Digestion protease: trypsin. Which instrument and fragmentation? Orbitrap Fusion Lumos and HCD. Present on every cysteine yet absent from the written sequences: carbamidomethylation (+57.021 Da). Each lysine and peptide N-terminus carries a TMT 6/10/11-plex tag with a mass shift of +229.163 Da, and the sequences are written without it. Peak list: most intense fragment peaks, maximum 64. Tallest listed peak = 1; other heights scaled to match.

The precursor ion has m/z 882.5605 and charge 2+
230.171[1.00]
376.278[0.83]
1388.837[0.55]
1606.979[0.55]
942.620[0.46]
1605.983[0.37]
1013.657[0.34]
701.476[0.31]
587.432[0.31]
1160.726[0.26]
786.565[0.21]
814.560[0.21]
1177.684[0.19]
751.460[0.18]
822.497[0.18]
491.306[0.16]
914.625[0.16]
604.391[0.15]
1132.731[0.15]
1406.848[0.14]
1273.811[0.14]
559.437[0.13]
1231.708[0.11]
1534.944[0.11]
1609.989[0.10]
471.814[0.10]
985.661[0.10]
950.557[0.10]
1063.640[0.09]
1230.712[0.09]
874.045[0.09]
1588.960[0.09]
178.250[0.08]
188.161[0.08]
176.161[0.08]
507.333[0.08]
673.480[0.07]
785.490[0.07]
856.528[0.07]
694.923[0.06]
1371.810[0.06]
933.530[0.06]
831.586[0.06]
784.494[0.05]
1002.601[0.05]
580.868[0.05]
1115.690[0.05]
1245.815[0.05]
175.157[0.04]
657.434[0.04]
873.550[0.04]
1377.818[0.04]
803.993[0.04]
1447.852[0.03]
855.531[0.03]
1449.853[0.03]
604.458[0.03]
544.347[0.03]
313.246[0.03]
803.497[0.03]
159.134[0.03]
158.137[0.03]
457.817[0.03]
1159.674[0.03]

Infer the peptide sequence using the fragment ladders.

The neutral mass of the precursor (m/z 882.5605, 2+) is 1763.106 Da.

y ladder as read from the C-terminus, with water plus a proton (19.018) as the base:
y1 376.278: +357.260 = K(+229.16)
y2 491.306: +115.028 = D
y3 604.391: +113.085 = L/I
y4 751.460: +147.069 = F
y5 822.497: +71.037 = A
y6 950.557: +128.060 = Q
y7 1063.640: +113.083 = L/I
y8 1177.684: +114.044 = N
Last y ion to MH+: 586.43 = K(+229.16) with the terminal +229.16

b ions in order from the N-terminus, measured from a proton (1.007):
b1 587.432: +586.425 = K(+229.16) with the terminal +229.16
b2 701.476: +114.044 = N
b3 814.560: +113.084 = L/I
b4 942.620: +128.060 = Q
b5 1013.657: +71.037 = A
b6 1160.726: +147.069 = F
b7 1273.811: +113.085 = L/I
b8 1388.837: +115.026 = D
MH+ minus water minus the last b ion: 357.27 = K(+229.16)

Assigned peptide KNLQAFLDK, theoretical mass 1763.091 Da. Telling L from I takes more than these masses.

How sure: 0.99
Assigned peaks: 230.171 tag ion; 376.278 y1; 471.814 b4++; 491.306 y2; 507.333 b5++; 559.437 a1; 580.868 b6++; 587.432 b1; 604.391 y3; 673.480 a2; 694.923 b8++; 701.476 b2; 751.460 y4; 786.565 a3; 814.560 b3; 822.497 y5; 873.550 precursor-H2O++; 874.045 precursor-NH3++; 914.625 a4; 933.530 y6-NH3; 942.620 b4; 950.557 y6; 985.661 a5; 1013.657 b5; 1063.640 y7; 1132.731 a6; 1159.674 y8-H2O; 1160.726 b6; 1177.684 y8; 1245.815 a7; 1273.811 b7; 1371.810 b8-NH3; 1388.837 b8